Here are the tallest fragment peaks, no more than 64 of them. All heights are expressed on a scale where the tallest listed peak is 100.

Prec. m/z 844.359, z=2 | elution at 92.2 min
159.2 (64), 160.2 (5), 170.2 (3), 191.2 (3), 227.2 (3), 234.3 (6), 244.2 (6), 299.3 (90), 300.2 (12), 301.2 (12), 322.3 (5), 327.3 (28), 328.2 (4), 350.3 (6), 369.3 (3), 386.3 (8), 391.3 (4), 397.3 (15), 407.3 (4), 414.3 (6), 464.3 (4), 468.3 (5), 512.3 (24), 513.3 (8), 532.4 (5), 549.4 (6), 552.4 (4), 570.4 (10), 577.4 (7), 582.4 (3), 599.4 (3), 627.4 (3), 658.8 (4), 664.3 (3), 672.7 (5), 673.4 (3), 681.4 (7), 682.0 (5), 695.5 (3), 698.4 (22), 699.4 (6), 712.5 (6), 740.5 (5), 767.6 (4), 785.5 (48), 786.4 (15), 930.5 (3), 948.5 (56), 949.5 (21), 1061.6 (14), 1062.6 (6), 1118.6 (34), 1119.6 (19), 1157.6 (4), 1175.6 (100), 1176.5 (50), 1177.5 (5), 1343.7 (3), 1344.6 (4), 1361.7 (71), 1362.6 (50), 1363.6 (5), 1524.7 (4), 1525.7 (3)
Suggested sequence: YYWGGLYSWDM[Dioxidation]SK - 0.90
PTMs: dioxidation on M11 | Monoisotopic mass: 1686.7024 Da | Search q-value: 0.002 | Measured neutral mass: 1686.703 Da | Residues whose order the peaks leave open: S12-K13
Peak labels:
mz,ion
234.3,y2
397.3,y3
512.3,y4
698.4,y5
785.5,y6
948.5,y7
1061.6,y8
1118.6,y9
1175.6,y10
1361.7,y11
327.3,b2
513.3,b3
570.4,b4
627.4,b5
740.5,b6
767.6,y6-H2O
930.5,y7-H2O
1157.6,y10-H2O
1343.7,y11-H2O
1344.6,y11-NH3
552.4,b4-H2O
299.3,a2
599.4,a5
712.5,a6
159.2,imm W
699.4,y5 13C
786.4,y6 13C
949.5,y7 13C
1062.6,y8 13C
1119.6,y9 13C
1362.6,y11 13C

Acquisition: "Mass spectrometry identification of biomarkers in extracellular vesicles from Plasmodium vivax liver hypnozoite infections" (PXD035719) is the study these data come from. Experimental condition: material: plasma extracellular vesicles. Proteins were proteolysed with trypsin. MS2 spectra: HCD, acquired on Orbitrap Fusion Lumos. Fragment tolerance: 0.5 m/z.